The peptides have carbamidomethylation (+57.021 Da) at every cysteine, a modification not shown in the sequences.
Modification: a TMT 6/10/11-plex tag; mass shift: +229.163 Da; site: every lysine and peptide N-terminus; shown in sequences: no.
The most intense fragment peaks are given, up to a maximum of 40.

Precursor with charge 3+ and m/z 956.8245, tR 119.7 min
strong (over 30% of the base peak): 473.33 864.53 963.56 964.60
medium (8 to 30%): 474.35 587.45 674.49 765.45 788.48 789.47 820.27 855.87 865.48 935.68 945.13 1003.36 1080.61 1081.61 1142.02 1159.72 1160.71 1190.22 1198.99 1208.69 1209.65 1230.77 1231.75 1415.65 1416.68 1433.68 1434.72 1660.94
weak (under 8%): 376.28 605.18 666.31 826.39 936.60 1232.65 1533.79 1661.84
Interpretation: TYGDVVVPVANCGVQEYNSNPK (prob. 99%)
Chemical formula: C120[13C]8H200N30[15N]2O40S; Theoretical neutral mass: 2867.4529 Da; Mass error: -0.4 ppm; Matched intensity: 84%; Bonds covered: 13 of 21; Source protein: 2-oxoglutarate and iron-dependent oxygenase JMJD4 (JMJD4, Q9H9V9); Protein positions: 86-107; Protein's organism: Homo sapiens; Neutral mass: 2867.452 Da; Order taken from the database: T1-D4, P8-V9, N11-V14, E16-Y17
Ion assignments: y1 = 376.28, y2 = 473.33, y2 isotope = 474.35, y3 = 587.45, y8++ = 605.18, b4 = 666.31, y4 = 674.49, b5 = 765.45, y5 = 788.48, y5 isotope = 789.47, y12++ = 820.27, y13++ = 855.87, b6 = 864.53, b6 isotope = 865.48, a7 = 935.68, b7 = 963.56, b7 isotope = 964.60, y16++ = 1003.36, y7 = 1080.61, y7 isotope = 1081.61, b19++ = 1142.02, b9 = 1159.72, b9 isotope = 1160.71, b20++ = 1198.99, y8 = 1208.69, y8 isotope = 1209.65, b10 = 1230.77, b10 isotope = 1231.75, a13 = 1533.79, b14 = 1660.94, b14 isotope = 1661.84

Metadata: Derived from Homo sapiens. Sample conditions: run type: fraction series; strain: Jurkat; material: cells; health: T-cell acute lymphoblastic leukemia cell line; time: 4 hours; tmt channels: vehicle (DMSO) x3, ALV1 1 µM, ALV2 1 µM; fraction: 8. Proteins were proteolysed with trypsin. Fragmentation: CID; instrument: Orbitrap Fusion Lumos. MS2 resolution: low (0.5 m/z tolerance).